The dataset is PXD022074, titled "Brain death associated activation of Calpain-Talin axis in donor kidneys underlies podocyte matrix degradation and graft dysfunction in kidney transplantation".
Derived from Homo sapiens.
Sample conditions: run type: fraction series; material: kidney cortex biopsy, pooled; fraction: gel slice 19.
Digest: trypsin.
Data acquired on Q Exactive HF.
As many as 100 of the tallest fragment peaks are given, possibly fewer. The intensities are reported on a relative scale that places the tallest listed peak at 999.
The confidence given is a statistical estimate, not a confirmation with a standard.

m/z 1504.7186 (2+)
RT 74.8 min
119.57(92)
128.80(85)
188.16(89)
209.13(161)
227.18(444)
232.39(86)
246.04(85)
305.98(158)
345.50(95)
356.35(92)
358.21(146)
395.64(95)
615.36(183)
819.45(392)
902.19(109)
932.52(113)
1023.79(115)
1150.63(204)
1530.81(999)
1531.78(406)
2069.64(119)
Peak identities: 615.36 y6, 819.45 y8, 932.52 y9, 1150.63 y11, 1530.81 y15, 227.18 b2, 358.21 b3
Ranking: {"IIMIGDGATDMEAC(cam)PPADAFIGFGGNVIR": "90%"}
Mods: carbamidomethylation on C14 | Monoisotopic mass: 3007.4242 Da | Share of listed intensity explained: 58% | Cleavages seen: 7 of 28 | Source protein: Phosphoserine phosphatase (PSPH, P78330) | Position in protein: 174-202 | Protein's organism: Homo sapiens | Residues the ladder does not order: I4-C14, P15-D18, A19-F20, G22-F23, G24-R29